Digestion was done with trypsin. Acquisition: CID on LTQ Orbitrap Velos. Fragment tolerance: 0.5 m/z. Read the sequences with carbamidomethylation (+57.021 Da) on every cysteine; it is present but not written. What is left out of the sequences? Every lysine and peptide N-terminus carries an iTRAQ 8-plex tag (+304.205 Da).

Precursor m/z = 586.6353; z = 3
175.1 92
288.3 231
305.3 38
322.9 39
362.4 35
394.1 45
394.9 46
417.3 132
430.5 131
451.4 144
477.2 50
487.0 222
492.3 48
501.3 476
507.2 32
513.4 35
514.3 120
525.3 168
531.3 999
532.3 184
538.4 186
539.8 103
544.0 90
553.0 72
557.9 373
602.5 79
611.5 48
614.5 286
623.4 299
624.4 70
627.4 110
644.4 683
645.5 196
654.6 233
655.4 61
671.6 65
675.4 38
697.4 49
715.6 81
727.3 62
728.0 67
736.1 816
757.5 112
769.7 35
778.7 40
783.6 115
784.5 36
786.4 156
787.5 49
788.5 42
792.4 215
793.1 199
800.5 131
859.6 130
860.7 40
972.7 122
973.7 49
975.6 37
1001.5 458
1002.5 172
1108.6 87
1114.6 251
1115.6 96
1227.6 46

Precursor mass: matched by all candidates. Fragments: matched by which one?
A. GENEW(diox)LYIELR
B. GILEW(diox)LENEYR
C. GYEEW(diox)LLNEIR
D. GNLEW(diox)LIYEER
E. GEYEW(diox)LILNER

The answer is C. Matching b and y ions: 4 for A, 2 for B, 16 for C, 2 for D and 13 for E.

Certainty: 90%
Matched peaks: 531.3: y4+, 736.1: b9++, 644.4: y5+, 501.3: b5++, 1001.5: b5+, 557.9: b6++, 614.5: b7++, 1114.6: b6+, 288.3: y2+, 792.4: b10++, 645.5: y5+ isotope, 532.3: y4+ isotope, 1002.5: b5+ isotope, 525.3: b2+, 417.3: y3+, 514.3: y4-NH3+, 783.6: b4+ or b10-H2O++, 757.5: y6+, 627.4: y5-NH3+, 1115.6: b6+ isotope, 175.1: y1+, 544.0: y8-H2O++, 553.0: y8++, 671.6: b8++, 492.3: b5-H2O++, 1227.6: b7+, 322.9: y5++, 975.6: y7+, 513.4: y4-H2O+, 362.4: b1+